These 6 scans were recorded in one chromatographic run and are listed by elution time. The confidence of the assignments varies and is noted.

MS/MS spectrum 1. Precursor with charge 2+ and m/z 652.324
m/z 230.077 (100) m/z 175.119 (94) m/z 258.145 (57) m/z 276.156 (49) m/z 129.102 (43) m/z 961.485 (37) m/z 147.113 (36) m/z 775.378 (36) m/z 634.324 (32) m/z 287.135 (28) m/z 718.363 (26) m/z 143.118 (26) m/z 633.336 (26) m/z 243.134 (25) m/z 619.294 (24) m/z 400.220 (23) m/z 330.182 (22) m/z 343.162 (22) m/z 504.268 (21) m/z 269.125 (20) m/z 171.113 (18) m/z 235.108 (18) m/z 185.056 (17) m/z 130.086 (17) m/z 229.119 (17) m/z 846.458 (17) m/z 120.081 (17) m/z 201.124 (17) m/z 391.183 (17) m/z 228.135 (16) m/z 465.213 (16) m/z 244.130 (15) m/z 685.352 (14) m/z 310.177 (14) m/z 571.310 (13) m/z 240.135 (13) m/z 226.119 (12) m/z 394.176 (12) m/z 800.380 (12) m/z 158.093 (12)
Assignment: N(deam)NIDKVDIDEK [likely] / NN(deam)IDKVDIDEK [long shot]
Same sequence; the site is what is uncertain.
Measured neutral mass: 1302.633 Da
Fragment ions, assuming the first: 230.077 (b2), 258.145 (y2-18), 276.156 (y2), 129.102 (y1-18), 961.485 (y8), 147.113 (y1), 718.363 (y6), 619.294 (y5), 343.162 (b3), 504.268 (y4), 130.086 (y1-17), 229.119 (int(ID)), 846.458 (y7), 201.124 (int(ID-28)), 391.183 (y3), 228.135 (int(NI)), 244.130 (int(DK)), 685.352 (b6), 800.380 (b7)

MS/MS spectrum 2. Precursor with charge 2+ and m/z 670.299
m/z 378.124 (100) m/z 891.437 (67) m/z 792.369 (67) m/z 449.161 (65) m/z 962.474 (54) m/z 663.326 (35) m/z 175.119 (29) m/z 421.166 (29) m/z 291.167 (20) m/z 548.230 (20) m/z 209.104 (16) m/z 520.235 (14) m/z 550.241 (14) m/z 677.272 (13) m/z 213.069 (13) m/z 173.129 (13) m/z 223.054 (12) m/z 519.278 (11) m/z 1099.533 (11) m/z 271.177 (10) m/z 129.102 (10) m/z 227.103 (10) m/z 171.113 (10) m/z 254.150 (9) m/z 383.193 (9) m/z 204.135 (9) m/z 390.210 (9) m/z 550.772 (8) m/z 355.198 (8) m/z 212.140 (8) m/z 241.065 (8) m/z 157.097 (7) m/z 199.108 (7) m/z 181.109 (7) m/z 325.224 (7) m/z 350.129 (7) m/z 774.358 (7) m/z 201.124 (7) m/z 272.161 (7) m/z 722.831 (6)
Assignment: C(pyrocam)PHAVELC(cam)SQR [likely]
Measured neutral mass: 1338.583 Da
Fragment ions: 378.124 (b3), 891.437 (y7), 792.369 (y6), 449.161 (b4), 962.474 (y8), 663.326 (y5), 175.119 (y1), 421.166 (a4), 548.230 (b5), 209.104 (int(HA)), 520.235 (a5), 550.241 (y4), 677.272 (b6), 213.069 (a2), 223.054 (b2-18), 1099.533 (y9), 171.113 (int(AV)), 390.210 (y3), 241.065 (b2), 181.109 (int(HA-28)), 350.129 (a3), 774.358 (y6-18)

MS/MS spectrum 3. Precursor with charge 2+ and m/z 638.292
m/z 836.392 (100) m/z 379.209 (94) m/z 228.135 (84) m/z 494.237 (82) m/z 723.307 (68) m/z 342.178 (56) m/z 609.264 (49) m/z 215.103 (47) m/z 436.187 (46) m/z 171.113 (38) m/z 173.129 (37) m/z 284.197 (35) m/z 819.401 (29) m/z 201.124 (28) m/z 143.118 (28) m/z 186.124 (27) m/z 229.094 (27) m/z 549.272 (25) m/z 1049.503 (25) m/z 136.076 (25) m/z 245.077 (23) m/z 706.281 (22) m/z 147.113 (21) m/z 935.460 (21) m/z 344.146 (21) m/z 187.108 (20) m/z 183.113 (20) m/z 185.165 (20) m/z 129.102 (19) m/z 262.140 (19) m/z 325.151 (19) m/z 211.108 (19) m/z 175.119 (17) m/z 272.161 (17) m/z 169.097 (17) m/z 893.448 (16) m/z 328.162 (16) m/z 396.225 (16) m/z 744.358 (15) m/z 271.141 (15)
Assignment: MGNDLGYYVDK at M+1 [likely]
Measured neutral mass: 1274.569 Da (M+1 peak)
Fragment ions: 136.076 (Y immonium), 147.113 (y1), 129.102 (y1-18), 262.140 (y2), 744.358 (y6)

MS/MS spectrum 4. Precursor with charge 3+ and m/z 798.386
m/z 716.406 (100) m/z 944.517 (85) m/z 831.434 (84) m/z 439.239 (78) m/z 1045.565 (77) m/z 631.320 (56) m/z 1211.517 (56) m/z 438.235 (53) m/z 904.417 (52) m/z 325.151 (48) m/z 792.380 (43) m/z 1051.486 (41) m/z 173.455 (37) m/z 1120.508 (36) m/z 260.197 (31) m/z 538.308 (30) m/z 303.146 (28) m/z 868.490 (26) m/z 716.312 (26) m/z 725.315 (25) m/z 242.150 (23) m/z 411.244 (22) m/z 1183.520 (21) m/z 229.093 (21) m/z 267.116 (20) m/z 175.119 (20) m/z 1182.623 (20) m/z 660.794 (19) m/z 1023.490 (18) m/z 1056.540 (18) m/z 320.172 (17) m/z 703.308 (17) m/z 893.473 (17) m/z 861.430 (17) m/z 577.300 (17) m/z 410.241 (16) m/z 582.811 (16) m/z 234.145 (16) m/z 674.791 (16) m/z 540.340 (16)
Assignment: YRVPN(deam)GSEFC(cam)HTLNGSGLAVGR at M+1 [long shot] / YRVPNGSEFC(cam)HTLN(deam)GSGLAVGR at M+1 [long shot]
Measured neutral mass: 2392.136 Da (M+1 peak)
Fragment ions, assuming the first: 716.406 (y8), 631.320 (b5), 1211.517 (b10), 904.417 (b8), 792.380 (parent-17^3), 1051.486 (b9), 303.146 (b2-17), 716.312 (b12-18^2), 725.315 (b12^2), 242.150 (int(GLA)), 1183.520 (a10), 175.119 (y1), 1023.490 (a9), 320.172 (b2), 582.811 (y12-17^2), 674.791 (b11^2)

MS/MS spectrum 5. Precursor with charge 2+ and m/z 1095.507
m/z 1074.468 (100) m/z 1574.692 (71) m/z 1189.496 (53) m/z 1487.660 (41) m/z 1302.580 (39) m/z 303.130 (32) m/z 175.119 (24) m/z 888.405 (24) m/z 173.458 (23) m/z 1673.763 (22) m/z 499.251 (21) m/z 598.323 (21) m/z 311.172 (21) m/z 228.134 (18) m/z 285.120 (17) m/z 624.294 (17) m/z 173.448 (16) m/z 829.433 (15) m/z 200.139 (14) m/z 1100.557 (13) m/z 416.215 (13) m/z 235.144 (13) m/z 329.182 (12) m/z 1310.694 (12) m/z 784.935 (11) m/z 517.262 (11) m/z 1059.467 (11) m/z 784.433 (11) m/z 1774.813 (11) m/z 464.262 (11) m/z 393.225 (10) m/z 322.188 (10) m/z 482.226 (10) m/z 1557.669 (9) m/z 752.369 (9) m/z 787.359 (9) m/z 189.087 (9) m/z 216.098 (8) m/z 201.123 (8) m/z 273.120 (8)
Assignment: STNLTVSGQLN(deam)GETYC(cam)AAFR [near certain]
Theoretical neutral mass: 2189.0059 Da | Intensity explained: 82% | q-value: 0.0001 | Measured neutral mass: 2188.999 Da
Fragment ions: 1074.468 (y9), 1574.692 (y14), 1189.496 (y10), 1487.660 (y13), 1302.580 (y11), 303.130 (b3), 175.119 (y1), 888.405 (y7), 1673.763 (y15), 499.251 (b5-18), 598.323 (b6-18), 311.172 (int(TNL-18)), 228.134 (int(NL)), 285.120 (b3-18), 624.294 (y5), 200.139 (int(NL-28)), 416.215 (b4), 329.182 (int(TNL)), 517.262 (b5), 1774.813 (y16), 464.262 (y4), 393.225 (y3), 322.188 (y2), 1557.669 (y14-17), 787.359 (y6), 189.087 (b2), 216.098 (int(TN)), 201.123 (int(TV)), 273.120 (int(SGQ))

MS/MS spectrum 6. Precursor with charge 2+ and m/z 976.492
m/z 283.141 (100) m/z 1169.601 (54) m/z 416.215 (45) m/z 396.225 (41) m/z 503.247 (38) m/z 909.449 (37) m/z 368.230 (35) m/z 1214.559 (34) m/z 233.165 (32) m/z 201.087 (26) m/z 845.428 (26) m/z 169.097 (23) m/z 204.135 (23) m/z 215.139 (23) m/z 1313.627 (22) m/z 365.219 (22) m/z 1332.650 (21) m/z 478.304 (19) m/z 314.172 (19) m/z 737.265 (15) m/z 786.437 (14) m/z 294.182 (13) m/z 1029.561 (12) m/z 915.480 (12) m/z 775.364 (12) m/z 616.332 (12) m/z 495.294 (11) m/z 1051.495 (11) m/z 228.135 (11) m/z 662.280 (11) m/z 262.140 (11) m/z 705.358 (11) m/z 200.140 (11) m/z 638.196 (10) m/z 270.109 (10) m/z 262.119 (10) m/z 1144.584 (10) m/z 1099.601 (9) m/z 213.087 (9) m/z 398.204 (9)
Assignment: EIPANIVYEDDDVIAFK at M+1 [very likely]
Theoretical neutral mass: 1949.9622 Da | Intensity explained: 17% | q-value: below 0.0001 | Measured neutral mass: 1950.969 Da (M+1 peak)
Fragment ions: 1214.559 (y10), 215.139 (a2), 1313.627 (y11), 365.219 (y3), 478.304 (y4), 294.182 (y2), 1051.495 (y9)

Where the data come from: The sample derives from Fusobacterium nucleatum subsp. nucleatum ATCC 23726. Experimental condition: strain: ATCC 23726; material: cells; genome: NZ_CP028109.1. The proteins underwent trypsin digestion. Instrument: Orbitrap Fusion, HCD.